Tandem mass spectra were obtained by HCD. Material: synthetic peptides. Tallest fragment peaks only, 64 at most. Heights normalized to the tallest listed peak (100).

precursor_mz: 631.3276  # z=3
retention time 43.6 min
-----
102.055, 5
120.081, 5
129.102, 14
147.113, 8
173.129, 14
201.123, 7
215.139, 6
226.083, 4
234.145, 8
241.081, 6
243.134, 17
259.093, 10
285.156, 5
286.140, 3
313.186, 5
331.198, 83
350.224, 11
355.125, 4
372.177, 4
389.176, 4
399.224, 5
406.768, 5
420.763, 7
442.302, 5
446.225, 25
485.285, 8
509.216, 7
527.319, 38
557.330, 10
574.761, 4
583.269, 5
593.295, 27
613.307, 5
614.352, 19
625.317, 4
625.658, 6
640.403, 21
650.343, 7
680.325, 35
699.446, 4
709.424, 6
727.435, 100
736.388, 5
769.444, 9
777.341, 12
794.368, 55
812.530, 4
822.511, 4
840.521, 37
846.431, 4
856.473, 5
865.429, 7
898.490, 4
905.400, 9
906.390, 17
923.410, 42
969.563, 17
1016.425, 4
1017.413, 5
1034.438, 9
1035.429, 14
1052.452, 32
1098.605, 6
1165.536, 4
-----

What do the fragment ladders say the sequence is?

The uncharged mass of the precursor at m/z 631.3276 (3+) is 1890.961 Da.

The y series is read from the C-terminus and starts from water plus a proton (19.018):
y1 147.113: +128.095 = K
y2 234.145: +87.032 = S
y3 331.198: +97.053 = P
y4 446.225: +115.027 = D
y5 593.295: +147.070 = F
y6 680.325: +87.030 = S
y7 794.368: +114.043 = N
y8 923.410: +129.042 = E
y9 1052.452: +129.042 = E
y10 1165.536: +113.084 = L/I
From the last y ion to the intact peptide (MH+): 726.43 = residues left unassigned

Here is the b series, read from the N-terminus and starting from a proton (1.007):
b2 201.123: +200.116 = a mass that would fit L/I + S, or T + V
b4 442.302: +241.179 = a mass that would fit K + L/I
b5 557.330: +115.028 = D
b6 614.352: +57.022 = G
b7 727.435: +113.083 = L/I
b8 840.521: +113.086 = L/I
b9 969.563: +129.042 = E
b10 1098.605: +129.042 = E

Putting the steps together: [gap 200.116][gap 241.179]DGLLEENSFDPSK. This is not a full sequence. I and L are not distinguished.

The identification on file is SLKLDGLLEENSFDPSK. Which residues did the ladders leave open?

SL weighs 200.116, for the gap of 200.116.
KL weighs 241.179, for the gap of 241.179.
Its calculated mass is 1890.957 Da, and the precursor gives 1890.961.

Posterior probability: 0.99
Peak labels:
b7: 727.435
y3: 331.198
y7: 794.368
y8: 923.410
b8: 840.521
y6: 680.325
y9: 1052.452
y5: 593.295
y4: 446.225
b6: 614.352
b9: 969.563
y8-NH3: 906.390
internal LE: 243.134
a2: 173.129
y9-NH3: 1035.429
y1-H2O: 129.102
y7-NH3: 777.341
internal EE: 259.093
b5: 557.330
y8-H2O: 905.400
y9-H2O: 1034.438
y2: 234.145
y1: 147.113
b9^2+: 485.285
b2: 201.123
b8^2+: 420.763
b12^2+: 650.343
internal LE-CO: 215.139
b7-H2O: 709.424
parent-NH3^3+: 625.658
internal EE-H2O: 241.081
b10: 1098.605
y10^2+: 583.269
imm(F): 120.081
imm(E): 102.055
b4: 442.302
internal LDGL: 399.224
y3-H2O: 313.186
y15^2+: 846.431
y10: 1165.536
a8: 812.530
y10-NH3^2+: 574.761
internal LEE: 372.177
y7-NH3^2+: 389.176
b8-H2O: 822.511
parent-H2O^3+: 625.317
internal LDG: 286.140